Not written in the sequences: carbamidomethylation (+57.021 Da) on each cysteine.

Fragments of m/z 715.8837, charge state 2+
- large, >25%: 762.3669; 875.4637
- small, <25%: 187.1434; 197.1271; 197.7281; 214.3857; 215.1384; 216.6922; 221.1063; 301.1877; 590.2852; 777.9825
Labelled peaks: 590.2852 = y5, 762.3669 = y7, 875.4637 = y8, 215.1384 = b2, 197.1271 = b2-H2O, 187.1434 = a2
Rank 1: LTLNNLATNQNSK 90%
Modified residues: none | Molecular formula: C59H103N19O22 | Error: +0.2 ppm | Bond coverage: 4 of 12 | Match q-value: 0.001

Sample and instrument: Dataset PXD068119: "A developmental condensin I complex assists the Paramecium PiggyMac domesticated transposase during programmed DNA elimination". Origin (species): Paramecium tetraurelia. Enzyme: trypsin. The mass spectrometer was timsTOF Pro 2.